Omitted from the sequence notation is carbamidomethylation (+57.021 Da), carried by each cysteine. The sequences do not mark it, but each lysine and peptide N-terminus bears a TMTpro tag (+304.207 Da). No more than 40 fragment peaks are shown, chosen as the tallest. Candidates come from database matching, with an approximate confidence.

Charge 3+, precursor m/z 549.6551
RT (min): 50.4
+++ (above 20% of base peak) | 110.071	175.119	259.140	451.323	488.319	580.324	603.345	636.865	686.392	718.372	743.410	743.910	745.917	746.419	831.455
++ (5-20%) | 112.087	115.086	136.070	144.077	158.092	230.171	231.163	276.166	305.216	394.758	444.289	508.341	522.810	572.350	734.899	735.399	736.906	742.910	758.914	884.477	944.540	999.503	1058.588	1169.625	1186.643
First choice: RQNLLDDLVTR - 99%
Chemical formula: C64[13C]7H124N20[15N]2O22; Error: -0.1 ppm; Share of listed intensity explained: 59%; Source protein: Syntaxin-8 (STX8, Q9UNK0); Residues: 79-89
Labelled peaks: 175.119 y1, 276.166 y2, 488.319 y4, 603.345 y5, 718.372 y6, 831.455 y7, 944.540 y8, 1058.588 y9, 1186.643 y10, 231.163 b1^2, 522.810 b6^2, 580.324 b7^2, 636.865 b8^2, 686.392 b9^2, 158.092 y1-NH3, 259.140 y2-NH3, 1169.625 y10-NH3, 572.350 b2-NH3, 112.087 immonium R-NH3, 305.216 intact tag

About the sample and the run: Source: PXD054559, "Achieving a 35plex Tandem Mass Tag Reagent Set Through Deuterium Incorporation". The sample derives from Homo sapiens. Enzyme: trypsin. Method used for fragmentation: HCD.